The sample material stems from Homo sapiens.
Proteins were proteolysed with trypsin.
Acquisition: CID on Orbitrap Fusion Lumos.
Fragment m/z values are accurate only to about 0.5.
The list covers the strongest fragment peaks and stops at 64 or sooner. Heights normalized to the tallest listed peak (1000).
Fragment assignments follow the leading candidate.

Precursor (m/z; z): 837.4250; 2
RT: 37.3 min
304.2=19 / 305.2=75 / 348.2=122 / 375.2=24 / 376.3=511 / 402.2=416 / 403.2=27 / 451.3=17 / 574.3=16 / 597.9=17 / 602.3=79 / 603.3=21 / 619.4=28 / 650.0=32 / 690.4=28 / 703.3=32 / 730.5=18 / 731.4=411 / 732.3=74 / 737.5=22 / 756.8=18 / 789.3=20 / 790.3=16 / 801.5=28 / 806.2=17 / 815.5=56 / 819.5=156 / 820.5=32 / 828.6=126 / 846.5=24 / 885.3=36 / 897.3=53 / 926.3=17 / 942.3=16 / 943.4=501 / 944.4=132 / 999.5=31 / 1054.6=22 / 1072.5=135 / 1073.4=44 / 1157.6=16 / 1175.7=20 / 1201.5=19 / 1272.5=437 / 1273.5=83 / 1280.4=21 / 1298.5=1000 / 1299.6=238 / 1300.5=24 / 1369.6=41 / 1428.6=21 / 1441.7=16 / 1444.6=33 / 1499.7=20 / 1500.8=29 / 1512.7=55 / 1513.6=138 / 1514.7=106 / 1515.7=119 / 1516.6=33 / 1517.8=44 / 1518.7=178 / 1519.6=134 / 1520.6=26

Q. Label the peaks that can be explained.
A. y4 402.2; y9 789.3; y10 +G 846.5; y11 +P 943.4; y12 +E 1072.5; y14 +PE 1298.5; y14++ 650.0; b1 +[TMTpro]-A 376.3; b3 +PE 602.3; b4 +E 731.4; b6 +PG 885.3; b8 +GG 999.5; b10 +GT 1157.6; b11 +D 1272.5; b13 +GV 1428.6; b14 +A 1499.7; y12-H2O 1054.6; a1 348.2; a3 574.3; a4 703.3; p-H2O++ 828.6; y4 13C 403.2; b3 13C 603.3; y11 13C 944.4; y12 13C 1073.4; b11 13C 1273.5; y14 13C 1299.6

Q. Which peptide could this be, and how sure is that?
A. [TMTpro]-APEEPGGGGTDGVAR
Probability correct: 0.99